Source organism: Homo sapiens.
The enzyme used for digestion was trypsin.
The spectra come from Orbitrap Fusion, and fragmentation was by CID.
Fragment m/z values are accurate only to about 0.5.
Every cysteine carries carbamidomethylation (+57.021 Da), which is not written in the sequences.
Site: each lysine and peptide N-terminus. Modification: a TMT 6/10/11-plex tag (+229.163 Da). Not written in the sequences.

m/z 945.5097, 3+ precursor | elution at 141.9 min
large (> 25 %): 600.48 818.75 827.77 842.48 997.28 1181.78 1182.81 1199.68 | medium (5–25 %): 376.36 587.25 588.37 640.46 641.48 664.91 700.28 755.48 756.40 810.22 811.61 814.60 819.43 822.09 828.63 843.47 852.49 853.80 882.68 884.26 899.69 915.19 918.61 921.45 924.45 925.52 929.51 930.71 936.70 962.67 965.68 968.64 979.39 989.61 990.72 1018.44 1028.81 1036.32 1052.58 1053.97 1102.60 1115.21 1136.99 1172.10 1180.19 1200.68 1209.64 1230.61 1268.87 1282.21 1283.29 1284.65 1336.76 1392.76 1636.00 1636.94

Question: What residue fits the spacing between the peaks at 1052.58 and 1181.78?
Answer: For a gap of 129.20, the match is glutamate (E), with residue mass 129.04.

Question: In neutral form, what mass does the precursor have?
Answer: Taking the proton mass 1.00728 off the m/z and then multiplying by 3 gives 2833.507 Da.

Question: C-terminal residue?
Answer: Arginine, symbol R.

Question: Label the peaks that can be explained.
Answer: 587.25 (y5); 755.48 (y7 +PA); 842.48 (y8 +S); 989.61 (y9 +F); 1102.60 (y10 +L); 1199.68 (y11 +P); 600.48 (y11++); 664.91 (y12++ +E); 827.77 (y15++ +PNN); 640.46 (b4); 852.49 (b6 +PD); 965.68 (b7 +L); 1052.58 (b8 +S); 1181.78 (b9 +E); 1392.76 (b11 +PN); 1636.00 (b13 +NE); 818.75 (b13++); 997.28 (b16++ +PLF); 1282.21 (b22++); 588.37 (y5 iso1); 756.40 (y7 iso1); 843.47 (y8 iso1); 990.72 (y9 iso1); 1182.81 (b9 iso1); 1200.68 (y11 iso1)

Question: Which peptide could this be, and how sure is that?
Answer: AILLPDLSEPNNEPLFSPASEVPR, very high, 99%

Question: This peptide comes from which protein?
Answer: Protein ELYS (AHCTF1, Q8WYP5), residues 2104 to 2127.

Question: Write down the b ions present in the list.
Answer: b4, b6, b7, b8, b9, b11, b13, b16 and b22.

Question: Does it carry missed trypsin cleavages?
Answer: Zero missed sites.

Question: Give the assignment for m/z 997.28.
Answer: At m/z 997.28: b16++, corresponding to the first 16 residues (AILLPDLSEPNNEPLF), charge 2+.